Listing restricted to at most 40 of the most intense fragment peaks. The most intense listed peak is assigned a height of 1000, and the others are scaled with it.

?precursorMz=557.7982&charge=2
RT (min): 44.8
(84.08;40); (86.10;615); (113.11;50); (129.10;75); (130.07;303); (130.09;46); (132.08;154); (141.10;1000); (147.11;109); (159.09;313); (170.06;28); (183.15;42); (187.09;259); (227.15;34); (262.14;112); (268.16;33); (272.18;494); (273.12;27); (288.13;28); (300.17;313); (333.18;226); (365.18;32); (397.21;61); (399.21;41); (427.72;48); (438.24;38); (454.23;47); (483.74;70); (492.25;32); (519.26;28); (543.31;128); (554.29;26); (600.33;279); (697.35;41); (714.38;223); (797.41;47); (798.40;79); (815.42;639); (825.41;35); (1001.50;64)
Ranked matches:
  LWTNGPIADK, near certain, 99%
Theoretical neutral mass: 1113.5819 Da
Explained intensity: 65%
Bonds covered: 8 of 9
Observed mass: 1113.582 Da
Peaks accounted for:
84.08 → imm(K-NH3)
86.10 → imm(L/I)
129.10 → y1-H2O
130.09 → y1-NH3
147.11 → y1
159.09 → imm(W)
262.14 → y2
268.16 → internal GPI
272.18 → a2
273.12 → internal TNG
288.13 → internal WT
300.17 → b2
333.18 → y3
397.21 → internal PIAD
399.21 → y8-H2O^2+
492.25 → y9-H2O^2+
543.31 → y5
600.33 → y6
697.35 → y7-NH3
714.38 → y7
797.41 → y8-H2O
798.40 → y8-NH3
815.42 → y8
1001.50 → y9

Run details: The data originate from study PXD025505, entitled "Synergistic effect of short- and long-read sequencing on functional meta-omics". Experimental condition: organism: human gut metagenome; material: feces; clinical group: healthy; extract: protein fraction from sequential DNA/RNA/protein extraction, in-gel tryptic digest. Protein cleavage by trypsin. Measured on Q Exactive HF.